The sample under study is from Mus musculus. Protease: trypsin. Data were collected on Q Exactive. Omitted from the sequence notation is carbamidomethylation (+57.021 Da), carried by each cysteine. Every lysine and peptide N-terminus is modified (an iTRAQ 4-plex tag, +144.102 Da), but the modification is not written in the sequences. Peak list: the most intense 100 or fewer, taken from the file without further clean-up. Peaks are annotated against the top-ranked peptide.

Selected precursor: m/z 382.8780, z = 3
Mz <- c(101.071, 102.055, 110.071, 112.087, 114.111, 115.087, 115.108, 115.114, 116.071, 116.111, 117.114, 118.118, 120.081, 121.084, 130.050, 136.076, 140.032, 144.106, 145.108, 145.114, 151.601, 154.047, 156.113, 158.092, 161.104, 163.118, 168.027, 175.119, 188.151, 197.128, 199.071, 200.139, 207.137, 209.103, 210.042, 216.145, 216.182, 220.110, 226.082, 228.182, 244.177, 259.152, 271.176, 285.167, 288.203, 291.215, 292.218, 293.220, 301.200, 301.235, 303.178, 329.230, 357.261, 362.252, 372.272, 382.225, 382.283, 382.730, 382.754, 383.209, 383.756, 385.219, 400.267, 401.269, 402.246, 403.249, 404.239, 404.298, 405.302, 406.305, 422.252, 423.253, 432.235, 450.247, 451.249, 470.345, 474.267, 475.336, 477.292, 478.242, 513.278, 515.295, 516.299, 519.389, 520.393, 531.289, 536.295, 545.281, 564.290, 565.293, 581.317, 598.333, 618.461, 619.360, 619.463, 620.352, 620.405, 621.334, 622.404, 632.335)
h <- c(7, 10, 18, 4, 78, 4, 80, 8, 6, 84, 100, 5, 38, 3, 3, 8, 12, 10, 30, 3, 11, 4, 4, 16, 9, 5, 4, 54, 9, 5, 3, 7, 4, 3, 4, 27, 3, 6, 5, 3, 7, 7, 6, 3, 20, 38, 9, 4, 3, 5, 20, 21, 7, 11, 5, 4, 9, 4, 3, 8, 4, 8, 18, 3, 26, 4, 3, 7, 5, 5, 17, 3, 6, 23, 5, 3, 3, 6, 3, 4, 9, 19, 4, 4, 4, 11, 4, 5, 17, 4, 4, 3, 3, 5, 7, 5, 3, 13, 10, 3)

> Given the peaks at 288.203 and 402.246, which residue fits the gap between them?
The separation is 114.043, consistent with asparagine (N) at residue mass 114.043.

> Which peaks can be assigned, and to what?
y1 (175.12), y2 (288.20), y3 (402.25), y4 (531.29), y5 (632.34), b1 (216.15), b2 (329.23), b3 (400.27), b4 (515.30), y1-NH3 (158.09), y2-NH3 (271.18), y3-NH3 (385.22), y4-H2O (513.28), b5-H2O (598.33), a1 (188.15), a2 (301.24), a3 (372.27), immonium E (102.06), immonium R-NH3 (112.09), whole tag (145.11), tag reporter (114.11), tag reporter (115.11), tag reporter (115.11), tag reporter (116.11), tag reporter (117.11), tag reporter isotope (118.12), b3 isotope (401.27), y3 isotope (403.25), b4 isotope (516.30)

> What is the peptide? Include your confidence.
ALADTENLR (99%)